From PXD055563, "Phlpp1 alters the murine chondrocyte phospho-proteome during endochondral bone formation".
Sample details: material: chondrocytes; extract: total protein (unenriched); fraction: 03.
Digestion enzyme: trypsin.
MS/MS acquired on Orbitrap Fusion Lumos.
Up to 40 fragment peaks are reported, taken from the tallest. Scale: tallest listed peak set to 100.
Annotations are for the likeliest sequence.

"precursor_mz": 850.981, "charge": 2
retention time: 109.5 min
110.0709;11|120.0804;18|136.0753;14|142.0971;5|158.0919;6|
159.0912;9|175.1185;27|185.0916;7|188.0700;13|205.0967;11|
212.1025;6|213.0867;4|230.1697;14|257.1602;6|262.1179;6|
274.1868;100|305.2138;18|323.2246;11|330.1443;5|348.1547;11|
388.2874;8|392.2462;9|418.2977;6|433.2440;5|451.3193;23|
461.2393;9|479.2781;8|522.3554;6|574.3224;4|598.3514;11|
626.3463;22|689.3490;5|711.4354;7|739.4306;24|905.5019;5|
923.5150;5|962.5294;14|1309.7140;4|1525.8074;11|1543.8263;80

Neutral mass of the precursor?
Computed: 1699.947 Da. Method: (m/z − 1.00728) × 2.

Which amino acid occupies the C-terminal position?
Residue: arginine (R).

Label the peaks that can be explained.
175.12 -> y1 +R | 274.19 -> y2 +V | 433.24 -> y7^2 | 962.53 -> y8 +P | 1309.71 -> y11 +SFL | 392.25 -> b1 +(+304.21)-S | 479.28 -> b2 +S | 626.35 -> b3 +F | 739.43 -> b4 +L | 923.52 -> b6 +PS | 158.09 -> y1-NH3 | 257.16 -> y2-NH3 | 905.50 -> b6-H2O | 598.35 -> a3 | 711.44 -> a4 | 185.09 -> internal PS | 330.14 -> internal PSY-H2O | 348.15 -> internal PSY | 461.24 -> internal LPSY | 574.32 -> internal PSYII | 689.35 -> internal PSYIID | 120.08 -> immonium F | 136.08 -> immonium Y | 305.21 -> intact tag

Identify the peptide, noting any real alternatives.
(+304.21)-SSFLPSYIIDVR
Certainty: 99%